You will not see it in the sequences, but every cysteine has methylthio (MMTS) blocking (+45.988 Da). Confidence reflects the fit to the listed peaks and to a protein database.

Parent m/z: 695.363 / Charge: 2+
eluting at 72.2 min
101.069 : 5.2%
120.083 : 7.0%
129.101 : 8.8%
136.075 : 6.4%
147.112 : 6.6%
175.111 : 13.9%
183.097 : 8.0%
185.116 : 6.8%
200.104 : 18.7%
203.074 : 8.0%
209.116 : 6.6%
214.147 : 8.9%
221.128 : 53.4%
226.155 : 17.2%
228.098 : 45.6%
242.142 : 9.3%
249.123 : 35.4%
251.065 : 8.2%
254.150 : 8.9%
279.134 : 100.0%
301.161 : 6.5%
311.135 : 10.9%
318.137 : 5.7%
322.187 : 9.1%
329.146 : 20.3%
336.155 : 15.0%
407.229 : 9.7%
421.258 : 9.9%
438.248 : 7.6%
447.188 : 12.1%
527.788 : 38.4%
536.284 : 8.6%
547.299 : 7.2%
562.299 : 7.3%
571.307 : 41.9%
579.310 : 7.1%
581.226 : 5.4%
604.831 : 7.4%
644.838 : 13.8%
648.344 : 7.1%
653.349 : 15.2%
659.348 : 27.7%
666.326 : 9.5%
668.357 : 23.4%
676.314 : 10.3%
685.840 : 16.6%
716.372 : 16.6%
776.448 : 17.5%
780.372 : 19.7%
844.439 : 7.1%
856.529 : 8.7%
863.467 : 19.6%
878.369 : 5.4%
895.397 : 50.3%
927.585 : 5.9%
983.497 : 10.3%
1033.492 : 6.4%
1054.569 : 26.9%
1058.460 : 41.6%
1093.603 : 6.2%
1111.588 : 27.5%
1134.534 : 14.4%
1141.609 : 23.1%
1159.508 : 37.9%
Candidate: TFSPLQHATKPY (99%)
Mods: none
Calculated monoisotopic mass: 1388.7089 Da
Cleavages seen: 9 of 11
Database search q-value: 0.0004
Cleavage: one end was not made by the enzyme
Order not shown by the fragments: P4-L5, A8-T9
Labelled peaks: 279.13 [y2], 407.23 [y3], 579.31 [y5], 716.37 [y6], 844.44 [y7], 1054.57 [y9], 527.79 [y9^2+], 1141.61 [y10], 571.31 [y10^2+], 644.84 [y11^2+], 249.12 [b2], 336.16 [b3], 983.50 [b9], 1111.59 [b10], 604.83 [b11^2+], 562.30 [y10-18^2+], 547.30 [b10-18^2+], 221.13 [a2], 226.16 [KP internal], 438.25 [HATK internal], 648.34 [PLQHAT internal], 120.08 [F immonium], 136.08 [Y immonium]

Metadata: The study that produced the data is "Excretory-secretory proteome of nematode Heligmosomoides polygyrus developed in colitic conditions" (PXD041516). Origin (species): Heligmosomoides polygyrus bakeri. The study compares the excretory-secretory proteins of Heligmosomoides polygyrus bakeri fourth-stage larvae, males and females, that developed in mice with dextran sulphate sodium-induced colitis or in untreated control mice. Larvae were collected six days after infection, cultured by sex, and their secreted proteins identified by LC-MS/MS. Experimental condition: material: excretory-secretory products; time: L4 stage (6 days post infection). The sample was digested using trypsin. What were the spectra measured on? LTQ Orbitrap Elite.